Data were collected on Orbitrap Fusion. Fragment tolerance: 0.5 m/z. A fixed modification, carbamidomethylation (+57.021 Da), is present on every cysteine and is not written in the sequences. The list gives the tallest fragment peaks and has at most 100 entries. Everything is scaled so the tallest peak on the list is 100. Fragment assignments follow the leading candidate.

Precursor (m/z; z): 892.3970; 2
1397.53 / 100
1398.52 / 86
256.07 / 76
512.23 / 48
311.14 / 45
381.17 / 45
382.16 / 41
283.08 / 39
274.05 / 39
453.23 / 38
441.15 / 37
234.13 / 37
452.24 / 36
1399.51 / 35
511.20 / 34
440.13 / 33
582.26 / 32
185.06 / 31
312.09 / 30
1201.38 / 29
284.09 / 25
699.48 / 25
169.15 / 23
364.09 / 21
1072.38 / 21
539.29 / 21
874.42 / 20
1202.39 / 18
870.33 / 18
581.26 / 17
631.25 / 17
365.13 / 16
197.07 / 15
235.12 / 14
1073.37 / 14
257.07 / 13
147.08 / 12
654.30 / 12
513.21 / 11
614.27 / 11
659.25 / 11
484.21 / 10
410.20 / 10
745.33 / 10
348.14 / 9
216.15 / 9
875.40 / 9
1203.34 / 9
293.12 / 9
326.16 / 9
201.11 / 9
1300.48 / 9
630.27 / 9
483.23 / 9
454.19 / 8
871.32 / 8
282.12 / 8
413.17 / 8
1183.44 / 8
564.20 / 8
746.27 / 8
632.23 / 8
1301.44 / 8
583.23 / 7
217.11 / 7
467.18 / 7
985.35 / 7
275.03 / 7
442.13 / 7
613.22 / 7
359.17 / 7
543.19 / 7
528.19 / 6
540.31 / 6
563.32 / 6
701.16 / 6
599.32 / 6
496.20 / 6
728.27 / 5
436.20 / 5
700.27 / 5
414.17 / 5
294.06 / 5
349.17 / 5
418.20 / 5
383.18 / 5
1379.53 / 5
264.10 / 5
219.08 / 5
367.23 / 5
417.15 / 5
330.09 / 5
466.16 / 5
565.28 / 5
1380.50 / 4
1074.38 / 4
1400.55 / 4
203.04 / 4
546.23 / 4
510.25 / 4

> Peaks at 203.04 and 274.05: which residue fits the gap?
A residue mass of 71.04, that of alanine (A), matches the observed gap of 71.01.

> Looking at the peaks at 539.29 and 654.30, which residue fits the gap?
Difference 115.01, in line with aspartate (D) (residue mass 115.03).

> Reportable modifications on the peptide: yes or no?
Yes - a heavy SILAC label on R17.

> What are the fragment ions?
185.06 is y1 +R[Label:13C(6)15N(4)], 282.12 is y2 +P, 410.20 is y4 +GA, 539.29 is y5 +E, 654.30 is y6 +D, 870.33 is y8 +TD, 985.35 is y9 +D, 1072.38 is y10 +S, 1201.38 is y11 +E, 1300.48 is y12 +V, 1397.53 is y13 +P, 699.48 is y13²⁺, 203.04 is b2 +DS, 274.05 is b3 +A, 484.21 is b5 +IP, 583.23 is b6 +V, 264.10 is y2-H2O, 1183.44 is y11-H2O, 1379.53 is y13-H2O, 256.07 is b3-H2O, 466.16 is b5-H2O, 467.18 is b5-NH3, 359.17 is a4, 540.31 is y5 13C, 871.32 is y8 13C, 1073.37 is y10 13C, 1202.39 is y11 13C, 1301.44 is y12 13C, 1398.52 is y13 13C

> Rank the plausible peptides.
DSAIPVESDTDDEGAPR[Label:13C(6)15N(4)] - 99%

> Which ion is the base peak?
The signal at m/z 1397.53 is annotated y13: the last 13 residues (PVESDTDDEGAPR), charge 1+.

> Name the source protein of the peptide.
60S ribosomal export protein NMD3 (NMD3, Q96D46), residues 461 to 477.

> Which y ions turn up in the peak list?
y1, y2, y4, y5, y6, y8, y9, y10, y11, y12 and y13.

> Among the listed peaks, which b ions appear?
b2, b3, b5 and b6.